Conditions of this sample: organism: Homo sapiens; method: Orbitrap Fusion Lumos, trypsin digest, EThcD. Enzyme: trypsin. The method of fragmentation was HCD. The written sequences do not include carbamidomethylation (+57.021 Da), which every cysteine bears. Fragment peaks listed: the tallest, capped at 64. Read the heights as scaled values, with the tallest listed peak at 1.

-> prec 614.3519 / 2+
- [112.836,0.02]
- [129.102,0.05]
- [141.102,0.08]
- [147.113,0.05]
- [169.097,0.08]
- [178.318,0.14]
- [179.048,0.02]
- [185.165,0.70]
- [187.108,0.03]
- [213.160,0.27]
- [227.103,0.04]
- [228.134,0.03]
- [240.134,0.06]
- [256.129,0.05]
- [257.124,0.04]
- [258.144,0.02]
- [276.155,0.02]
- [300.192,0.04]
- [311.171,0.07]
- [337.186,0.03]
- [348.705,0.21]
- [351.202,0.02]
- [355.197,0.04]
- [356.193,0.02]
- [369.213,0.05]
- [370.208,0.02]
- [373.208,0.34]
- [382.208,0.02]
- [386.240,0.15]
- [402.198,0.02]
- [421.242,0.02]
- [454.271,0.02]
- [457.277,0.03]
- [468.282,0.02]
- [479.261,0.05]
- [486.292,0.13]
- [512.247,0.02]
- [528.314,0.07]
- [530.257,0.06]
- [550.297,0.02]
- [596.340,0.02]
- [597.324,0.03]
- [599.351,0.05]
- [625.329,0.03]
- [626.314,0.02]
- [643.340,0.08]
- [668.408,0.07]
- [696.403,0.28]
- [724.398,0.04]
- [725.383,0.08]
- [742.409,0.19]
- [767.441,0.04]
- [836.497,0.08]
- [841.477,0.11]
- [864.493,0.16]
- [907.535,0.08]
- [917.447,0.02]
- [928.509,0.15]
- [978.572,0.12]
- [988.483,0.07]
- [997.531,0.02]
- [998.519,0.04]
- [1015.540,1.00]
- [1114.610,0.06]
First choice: LVSSVQQLPEK [99%]
Modifications: none
Chemical formula: C54H94N14O18
Calculated mass: 1226.6871 Da
Mass error: +1.8 ppm
Cleavages seen: 9 of 10
Observed mass: 1226.689 Da
Order taken from the database: none
What each peak is:
y1-H2O 129.102
y1 147.113
internal-VS-H2O 169.097
a2 185.165
internal-VS 187.108
b2 213.160
internal-PE 227.103
internal-VQ 228.134
internal-QQ 257.124
y2-H2O 258.144
y2 276.155
b3 300.192
y3-H2O 355.197
internal-VQQ 356.193
b4-H2O 369.213
internal-QQL 370.208
y3 373.208
internal-SSVQ 402.198
y7++ 421.242
b5-H2O 468.282
b5 486.292
b6-H2O 596.340
b6-NH3 597.324
b7-H2O 724.398
b7-NH3 725.383
b7 742.409
y7 841.477
y8 928.509
y9-H2O 997.531
y9-NH3 998.519
y9 1015.540
y10 1114.610